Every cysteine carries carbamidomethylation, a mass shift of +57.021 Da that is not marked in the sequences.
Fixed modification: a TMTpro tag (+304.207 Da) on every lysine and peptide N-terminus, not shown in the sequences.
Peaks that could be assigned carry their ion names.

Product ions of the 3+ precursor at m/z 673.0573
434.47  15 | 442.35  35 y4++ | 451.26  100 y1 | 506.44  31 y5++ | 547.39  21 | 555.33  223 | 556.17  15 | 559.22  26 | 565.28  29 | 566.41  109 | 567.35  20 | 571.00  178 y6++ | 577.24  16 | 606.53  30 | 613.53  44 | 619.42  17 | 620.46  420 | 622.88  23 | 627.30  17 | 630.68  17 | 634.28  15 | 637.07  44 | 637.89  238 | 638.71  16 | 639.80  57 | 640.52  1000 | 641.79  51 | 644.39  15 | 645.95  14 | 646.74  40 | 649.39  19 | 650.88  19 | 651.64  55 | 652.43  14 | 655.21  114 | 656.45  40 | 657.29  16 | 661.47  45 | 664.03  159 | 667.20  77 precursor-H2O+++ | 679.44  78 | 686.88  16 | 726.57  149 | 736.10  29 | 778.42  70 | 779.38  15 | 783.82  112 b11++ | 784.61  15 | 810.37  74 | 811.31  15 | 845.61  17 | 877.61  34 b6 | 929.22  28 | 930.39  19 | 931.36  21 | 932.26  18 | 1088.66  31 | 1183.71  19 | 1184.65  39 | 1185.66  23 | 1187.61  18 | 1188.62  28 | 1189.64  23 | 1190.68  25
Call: LSITGTEQFERK
How sure: probable, 95%
Mods: only the fixed ones
Molecular formula: C77[13C]14H151N19[15N]4O27
Share of listed intensity explained: 13%
Bonds covered: 4 of 11
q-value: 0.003
From protein: SMC5-SMC6 complex localization factor protein 2 (SLF2, Q8IX21)
Position in protein: 81-92
Protein's organism: Homo sapiens
Measured neutral mass: 2016.150 Da
Order not fixed by the main ion series: L1-T6, F9-R11

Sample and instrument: Derived from Homo sapiens. Conditions of this sample: material: cultured cells; health: pancreatic ductal adenocarcinoma (KRAS mutant); extract: total peptides (global proteome); multiplexed conditions: SCH772984 1 uM vs vehicle (DMSO), 1 h and 24 h; fraction: 16. Digestion was done with trypsin. Run on Orbitrap Fusion Lumos, fragmented with CID. MS2 resolution: low (0.5 m/z tolerance).